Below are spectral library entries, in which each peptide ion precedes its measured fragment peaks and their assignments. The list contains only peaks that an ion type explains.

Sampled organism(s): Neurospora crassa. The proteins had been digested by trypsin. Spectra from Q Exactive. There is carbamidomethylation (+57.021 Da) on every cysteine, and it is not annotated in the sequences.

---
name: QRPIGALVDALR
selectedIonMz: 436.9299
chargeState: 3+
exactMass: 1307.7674
peak_list:
  112.087: 3  # immonium R-NH3
  157.133: 14  # internal AL-CO
  158.093: 15  # y1-NH3
  159.077: 3  # internal DA-CO
  175.119: 60  # y1
  183.149: 13  # internal PI-CO
  185.129: 10  # internal AL
  187.071: 4  # internal DA
  187.108: 9  # internal VD-CO
  211.144: 3  # internal PI
  215.102: 5  # internal VD
  268.140: 22  # b2-NH3
  271.177: 14  # y2-NH3
  285.167: 24  # b2
  286.139: 10  # internal VDA
  288.202: 5  # y2
  300.157: 4  # internal DAL
  312.184: 4  # b6++
  359.240: 79  # y3
  457.241: 3  # y4-NH3
  474.268: 100  # y4
  495.309: 3  # b4
  524.330: 9  # a5
  535.299: 5  # b5-NH3
  552.326: 40  # b5
  555.322: 3  # y5-H2O
  573.335: 62  # y5
  595.367: 61  # a6
  605.349: 4  # b6-H2O
  606.333: 11  # b6-NH3
  623.362: 77  # b6
  686.415: 12  # y6
  708.450: 47  # a7
  719.416: 3  # b7-NH3
  736.445: 26  # b7
ID confidence: confident, 99%